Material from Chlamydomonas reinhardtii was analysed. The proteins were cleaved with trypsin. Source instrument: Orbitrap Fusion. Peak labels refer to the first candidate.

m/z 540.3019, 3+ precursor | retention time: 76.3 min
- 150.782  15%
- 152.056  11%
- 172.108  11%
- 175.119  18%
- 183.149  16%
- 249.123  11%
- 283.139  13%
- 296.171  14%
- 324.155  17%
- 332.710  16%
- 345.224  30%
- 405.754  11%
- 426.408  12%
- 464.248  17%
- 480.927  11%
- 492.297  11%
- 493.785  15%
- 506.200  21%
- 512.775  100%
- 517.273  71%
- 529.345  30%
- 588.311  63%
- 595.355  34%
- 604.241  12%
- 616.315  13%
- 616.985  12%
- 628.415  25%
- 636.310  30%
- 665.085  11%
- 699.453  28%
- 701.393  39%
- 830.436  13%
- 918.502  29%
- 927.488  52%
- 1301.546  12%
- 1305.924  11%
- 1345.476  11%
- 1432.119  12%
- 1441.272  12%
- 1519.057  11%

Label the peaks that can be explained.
{"175.12": "y1 +R", "345.22": "y3 +LG", "517.27": "y5 +GD", "588.31": "y6 +A", "701.39": "y7 +L", "830.44": "y8 +E", "927.49": "y9 +P", "464.25": "y9^2+", "512.78": "y10^2+ +P", "595.36": "b6", "918.50": "b9 +PPE", "296.17": "b3-18", "324.16": "int. PPE"}

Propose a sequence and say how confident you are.
GKQPLAPPELAGDLGR (secure)

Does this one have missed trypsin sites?
Cleavage did not occur after K2; the total is 1.

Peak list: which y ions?
y1, y3, y5, y6, y7, y8, y9 and y10.